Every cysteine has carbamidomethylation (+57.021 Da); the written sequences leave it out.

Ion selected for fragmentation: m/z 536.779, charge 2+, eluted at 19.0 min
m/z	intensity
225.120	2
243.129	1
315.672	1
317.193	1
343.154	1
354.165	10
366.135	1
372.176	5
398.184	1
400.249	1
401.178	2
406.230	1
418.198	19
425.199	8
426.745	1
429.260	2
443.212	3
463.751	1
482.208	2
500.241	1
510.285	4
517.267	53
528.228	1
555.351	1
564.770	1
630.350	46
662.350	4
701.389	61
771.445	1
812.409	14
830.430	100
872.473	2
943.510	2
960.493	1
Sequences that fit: {"EIEAIVNER": 0.99}
Mods: none
Theoretical neutral mass: 1071.5560 Da
Matched intensity: 92%
Bond coverage: 6 of 8
Taxon: Periconia digitata
Neutral mass: 1071.543 Da
Order not shown by the fragments: N7-R9
Annotated peaks:
ion	m/z
b2-H2O	225.12
b2	243.13
b3-H2O	354.17
b3	372.18
y3-NH3	401.18
y3	418.20
b4-H2O	425.20
b4	443.21
y8-NH3 2+	463.75
y4-NH3	500.24
y4	517.27
y5	630.35
y6	701.39
y7-H2O	812.41
y7	830.43
y8	943.51

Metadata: The sample was prepared from Periconia digitata. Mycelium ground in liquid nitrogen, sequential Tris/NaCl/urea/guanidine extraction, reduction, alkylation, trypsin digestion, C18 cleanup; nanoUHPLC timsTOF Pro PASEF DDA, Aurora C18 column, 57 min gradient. Sample details: strain: Y3 (CNCM I-4278); material: mycelium. Digested with trypsin. Instrument = timsTOF Pro.